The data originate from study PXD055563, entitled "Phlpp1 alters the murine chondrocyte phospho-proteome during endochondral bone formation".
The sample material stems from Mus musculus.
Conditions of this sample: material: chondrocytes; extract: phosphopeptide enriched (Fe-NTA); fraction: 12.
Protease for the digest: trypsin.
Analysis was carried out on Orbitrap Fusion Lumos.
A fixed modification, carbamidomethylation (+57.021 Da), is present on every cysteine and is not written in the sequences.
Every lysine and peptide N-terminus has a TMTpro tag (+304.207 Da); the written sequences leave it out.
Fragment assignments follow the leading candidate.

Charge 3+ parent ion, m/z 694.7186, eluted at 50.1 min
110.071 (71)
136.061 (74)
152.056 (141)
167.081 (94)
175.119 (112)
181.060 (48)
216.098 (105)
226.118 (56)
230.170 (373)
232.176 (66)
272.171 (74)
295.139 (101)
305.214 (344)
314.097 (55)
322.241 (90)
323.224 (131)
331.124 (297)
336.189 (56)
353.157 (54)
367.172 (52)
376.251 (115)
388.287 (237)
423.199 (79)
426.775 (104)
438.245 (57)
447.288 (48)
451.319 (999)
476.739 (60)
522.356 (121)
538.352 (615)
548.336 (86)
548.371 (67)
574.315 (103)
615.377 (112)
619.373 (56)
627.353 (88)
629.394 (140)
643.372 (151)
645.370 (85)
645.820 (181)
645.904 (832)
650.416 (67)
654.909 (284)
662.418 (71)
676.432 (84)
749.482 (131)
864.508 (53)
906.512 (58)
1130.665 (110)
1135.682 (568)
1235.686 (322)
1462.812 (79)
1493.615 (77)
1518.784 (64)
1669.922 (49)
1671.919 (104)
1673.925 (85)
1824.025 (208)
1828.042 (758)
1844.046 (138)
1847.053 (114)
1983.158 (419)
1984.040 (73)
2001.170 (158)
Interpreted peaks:
whole tag	305.214
b2(2+)	426.775
y1	451.319
y2	522.356
y3	650.416
y4	749.482
y5	864.508
b6-98	1235.686
b8-98	1462.812
Best candidate: KDS(ph)AQDVQAK, probability 99%
PTMs: phosphorylation on S3; Elemental formula: C68[13C]21H152N17[15N]6O30P; Theoretical neutral mass: 2081.1340 Da; Error: -0.0 ppm; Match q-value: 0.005; Species: Mus musculus; Order not fixed by the main ion series: K1-D2, S3-Q5